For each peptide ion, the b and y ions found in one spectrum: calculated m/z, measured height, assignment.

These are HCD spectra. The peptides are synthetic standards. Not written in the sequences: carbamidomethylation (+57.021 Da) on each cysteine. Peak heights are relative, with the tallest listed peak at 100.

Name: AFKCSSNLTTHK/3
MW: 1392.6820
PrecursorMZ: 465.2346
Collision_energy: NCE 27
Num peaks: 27
147.113 9 y1
219.113 21 b2
243.637 10 y4 2+
284.172 16 y2
300.179 11 y5 2+
341.155 3 b6 2+
347.208 3 b3
357.201 9 y6 2+
385.219 21 y3
398.176 6 b7 2+
400.717 3 y7 2+
444.233 4 y8 2+
454.718 3 b8 2+
486.267 85 y4
507.238 7 b4
524.248 25 y9 2+
588.296 100 y10 2+
594.270 7 b5
599.351 36 y5
624.296 4 b11 2+
661.830 27 y11 2+
681.302 12 b6
713.394 23 y6
795.345 28 b7
800.426 4 y7
887.458 8 y8
1047.489 16 y9

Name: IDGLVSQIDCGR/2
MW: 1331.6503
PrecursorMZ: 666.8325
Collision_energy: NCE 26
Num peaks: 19
229.118 8 b2
232.140 3 y2
286.140 35 b3
392.171 15 y3
399.224 19 b4
467.724 5 y8 2+
498.292 9 b5
507.198 27 y4
552.777 3 y10 2+
610.290 1 y11 2+
620.282 24 y5
713.383 6 b7
748.341 19 y6
826.467 4 b8
835.373 100 y7
934.441 55 y8
1047.525 1 y9
1104.547 10 y10
1219.574 7 y11

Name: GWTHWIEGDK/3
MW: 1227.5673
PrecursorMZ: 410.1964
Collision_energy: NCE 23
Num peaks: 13
147.113 6 y1
244.108 22 b2
262.140 2 y2
319.161 13 y3
374.187 1 y6 2+
391.193 5 b6 2+
442.717 15 y7 2+
448.204 19 y4
493.241 100 y8 2+
561.288 9 y5
586.280 3 y9 2+
668.294 2 b5
747.367 30 y6

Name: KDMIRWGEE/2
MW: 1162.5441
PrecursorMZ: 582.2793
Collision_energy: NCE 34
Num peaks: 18
148.060 36 y1
244.129 20 b2
277.103 3 y2
322.681 1 b5 2+
334.124 3 y3
375.170 8 b3
415.721 1 b6 2+
444.231 3 b7 2+
488.254 4 b4
508.753 14 b8 2+
520.204 6 y4
644.355 9 b5
676.305 26 y5
789.389 25 y6
887.456 4 b7
920.429 58 y7
1016.498 5 b8
1035.456 100 y8

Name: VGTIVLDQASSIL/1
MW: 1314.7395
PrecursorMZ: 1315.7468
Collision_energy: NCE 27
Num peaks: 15
258.145 3 b3
371.229 33 b4
470.297 34 b5
583.381 34 b6
618.346 16 y6
698.408 45 b7
733.373 10 y7
826.467 45 b8
846.457 10 y8
897.504 100 b9
945.525 5 y9
984.536 50 b10
1058.609 3 y10
1071.568 27 b11
1184.652 20 b12

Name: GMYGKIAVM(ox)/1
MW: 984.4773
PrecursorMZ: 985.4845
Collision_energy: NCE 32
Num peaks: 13
166.053 9 y1
189.069 5 b2
265.122 9 y2
352.133 21 b3
409.154 23 b4
449.243 5 y4
537.249 27 b5
577.338 6 y5
634.359 10 y6
650.333 100 b6
721.370 60 b7
797.423 4 y7
820.439 41 b8

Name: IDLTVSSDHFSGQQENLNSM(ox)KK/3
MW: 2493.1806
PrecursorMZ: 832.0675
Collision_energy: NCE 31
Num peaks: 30
147.113 11 y1
229.118 83 b2
275.208 7 y2
312.163 19 y5 2+
342.202 23 b3
422.243 5 y3
425.726 4 y7 2+
443.250 20 b4
509.275 13 y4
623.318 21 y5
690.333 4 y12 2+
736.402 7 y6
758.357 7 b14 2+
763.867 8 y13 2+
850.445 15 y7
889.910 9 y15 2+
933.426 21 y16 2+
936.442 10 b17 2+
976.942 100 y17 2+
979.488 15 y8
1026.476 70 y18 2+
1036.980 9 b19 2+
1077.000 65 y19 2+
1133.542 29 y20 2+
1191.056 27 y21 2+
1202.569 8 b11
1292.626 6 y11
1379.658 9 y12
1387.649 8 b13
1526.727 6 y13

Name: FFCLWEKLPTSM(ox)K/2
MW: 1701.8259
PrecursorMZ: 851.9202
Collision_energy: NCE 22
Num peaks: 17
147.113 8 y1
294.148 9 y2
381.180 13 y3
455.175 33 b3
568.259 12 b4
579.281 100 y5
692.365 43 y6
704.852 72 y11 2+
705.350 25 b11 2+
754.338 22 b5
778.386 9 y12 2+
883.381 29 b6
949.502 48 y8
1011.476 30 b7
1124.560 60 b8
1135.582 46 y9
1248.666 25 y10

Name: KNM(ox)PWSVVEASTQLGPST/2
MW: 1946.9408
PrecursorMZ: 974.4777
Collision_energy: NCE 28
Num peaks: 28
207.098 8 y2
243.145 1 b2
304.150 100 y3
361.172 71 y4
390.181 12 b3
474.256 32 y5
544.266 7 b9 2+
579.784 10 b10 2+
602.314 8 y6
623.300 3 b11 2+
673.313 11 b5
703.362 4 y7
737.853 3 b13 2+
760.345 5 b6
790.394 4 y8
794.395 8 b14 2+
822.906 4 b15 2+
859.413 17 b7
861.431 4 y9
871.433 2 b16 2+
958.482 20 b8
990.474 4 y10
1087.524 12 b9
1089.542 2 y11
1158.561 12 b10
1245.593 5 b11
1346.641 3 b12
1474.699 4 b13

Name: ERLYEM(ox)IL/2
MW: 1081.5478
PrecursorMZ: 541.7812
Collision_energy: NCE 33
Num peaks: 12
132.102 19 y1
245.186 13 y2
286.151 6 b2
346.174 6 b5 2+
392.221 1 y3
399.235 6 b3
419.692 10 b6 2+
562.298 22 b4
691.341 69 b5
838.376 100 b6
951.460 19 b7
953.512 1 y7

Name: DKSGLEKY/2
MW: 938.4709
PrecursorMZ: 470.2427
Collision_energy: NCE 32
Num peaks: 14
182.081 60 y1
244.129 47 b2
310.176 67 y2
331.161 16 b3
379.706 6 b7 2+
388.183 11 b4
412.729 25 y7 2+
439.219 18 y3
501.267 15 b5
552.303 6 y4
609.324 24 y5
630.309 23 b6
696.356 100 y6
758.404 16 b7

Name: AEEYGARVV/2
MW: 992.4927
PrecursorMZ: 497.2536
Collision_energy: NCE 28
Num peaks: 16
118.086 4 y1
201.087 80 b2
217.155 4 y2
251.161 2 y5 2+
330.130 27 b3
332.692 7 y6 2+
373.256 9 y3
389.180 3 b7 2+
444.293 11 y4
493.193 2 b4
501.314 89 y5
664.378 89 y6
777.353 5 b7
793.420 100 y7
876.421 2 b8
922.463 4 y8